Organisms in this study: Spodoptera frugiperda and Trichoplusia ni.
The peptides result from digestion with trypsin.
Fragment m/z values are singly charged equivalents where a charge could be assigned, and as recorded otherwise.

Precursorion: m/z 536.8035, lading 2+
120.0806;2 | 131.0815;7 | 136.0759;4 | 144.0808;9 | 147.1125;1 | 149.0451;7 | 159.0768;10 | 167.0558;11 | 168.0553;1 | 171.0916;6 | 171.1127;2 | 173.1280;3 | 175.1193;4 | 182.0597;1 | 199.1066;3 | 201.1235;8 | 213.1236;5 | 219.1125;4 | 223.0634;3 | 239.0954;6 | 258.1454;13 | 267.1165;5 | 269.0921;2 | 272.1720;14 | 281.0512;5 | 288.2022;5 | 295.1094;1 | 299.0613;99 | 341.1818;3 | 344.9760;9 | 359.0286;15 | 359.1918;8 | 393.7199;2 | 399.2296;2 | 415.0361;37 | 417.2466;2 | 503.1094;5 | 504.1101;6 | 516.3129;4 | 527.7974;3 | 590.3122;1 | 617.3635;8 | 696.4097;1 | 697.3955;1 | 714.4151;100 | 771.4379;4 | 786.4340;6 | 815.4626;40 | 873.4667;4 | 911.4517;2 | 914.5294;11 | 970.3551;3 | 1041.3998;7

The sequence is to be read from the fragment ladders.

For the precursor at m/z 536.8035 in charge state 2+, the neutral mass is 1071.592 Da.

y ladder, read from the C-terminal end, beginning with water plus a proton (19.018):
y1 175.1193: +156.1015 = R
y2 288.2022: +113.0829 = L/I
y3 417.2466: +129.0444 = E
y4 516.3129: +99.0663 = V
y5 617.3635: +101.0506 = T
y6 714.4151: +97.0516 = P
y7 815.4626: +101.0475 = T
y8 914.5294: +99.0668 = V
From the final y ion to the whole peptide (MH+): 158.07 = possibly A + S, or G + T

Here is the b series, read from the N-terminus and starting from a proton (1.007):
b2 159.0768: +158.0695 = possibly A + S, or G + T
b3 258.1454: +99.0686 = V
b4 359.1918: +101.0464 = T

Result: {158.0695}VTPTVELR, incomplete where a mass is shown. Any L could be I.

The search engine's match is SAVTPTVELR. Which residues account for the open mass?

158.0695 = SA (calculated 158.069)
Total: 1071.592 Da calculated, 1071.592 Da from the precursor.

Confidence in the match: 99%
Assignments: 714.4151 -> y6, 815.4626 -> y7, 258.1454 -> b3, 914.5294 -> y8, 159.0768 -> b2, 359.1918 -> b4, 617.3635 -> y5, 201.1235 -> int VT, 131.0815 -> a2, 288.2022 -> y2, 175.1193 -> y1, 516.3129 -> y4, 173.1280 -> int VT-28, 527.7974 -> precursor-18^2+, 199.1066 -> int TP, 341.1818 -> b4-18, 171.1127 -> int AV, 417.2466 -> y3, 697.3955 -> y6-17, 696.4097 -> y6-18